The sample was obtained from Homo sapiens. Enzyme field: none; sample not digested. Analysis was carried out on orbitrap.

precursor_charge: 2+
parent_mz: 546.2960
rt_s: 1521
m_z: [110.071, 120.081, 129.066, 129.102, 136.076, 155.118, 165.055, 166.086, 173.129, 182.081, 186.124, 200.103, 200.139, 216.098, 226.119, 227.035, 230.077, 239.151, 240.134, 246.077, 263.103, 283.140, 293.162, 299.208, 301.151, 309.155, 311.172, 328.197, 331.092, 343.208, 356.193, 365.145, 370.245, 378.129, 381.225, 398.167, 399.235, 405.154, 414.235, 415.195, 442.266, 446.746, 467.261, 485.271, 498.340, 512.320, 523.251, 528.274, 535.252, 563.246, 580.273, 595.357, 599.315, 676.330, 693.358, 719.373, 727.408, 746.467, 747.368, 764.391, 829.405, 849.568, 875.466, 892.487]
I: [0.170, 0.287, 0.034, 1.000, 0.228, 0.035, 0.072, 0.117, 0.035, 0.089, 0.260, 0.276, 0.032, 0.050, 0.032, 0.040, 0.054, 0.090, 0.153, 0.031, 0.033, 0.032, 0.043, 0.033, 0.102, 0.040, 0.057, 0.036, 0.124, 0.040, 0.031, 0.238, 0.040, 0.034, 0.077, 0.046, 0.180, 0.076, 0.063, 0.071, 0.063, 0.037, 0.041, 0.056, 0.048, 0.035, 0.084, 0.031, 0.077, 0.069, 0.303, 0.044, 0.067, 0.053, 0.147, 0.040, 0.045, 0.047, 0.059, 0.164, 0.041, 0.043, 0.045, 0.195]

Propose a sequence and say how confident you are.
AQKAIGKDNF
Confidence in the match: 99%

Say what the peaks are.
120.08 [imm. F], 166.09 [y1], 200.10 [b2], 263.10 [y2-NH3], 299.21 [int(IGK)], 301.15 [int(GKD)], 311.17 [b3-NH3], 328.20 [b3], 370.25 [int(KAIG)], 378.13 [y3-NH3], 381.23 [b4-H2O], 399.24 [b4], 414.24 [int(IGKD)], 415.20 [int(GKDN)], 446.75 [y8++], 512.32 [b5], 523.25 [y4], 563.25 [y5-NH3], 580.27 [y5], 676.33 [y6-NH3], 693.36 [y6], 747.37 [y7-NH3], 764.39 [y7], 875.47 [y8-NH3], 892.49 [y8]

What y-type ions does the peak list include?
y1, y4, y5, y6, y7 and y8.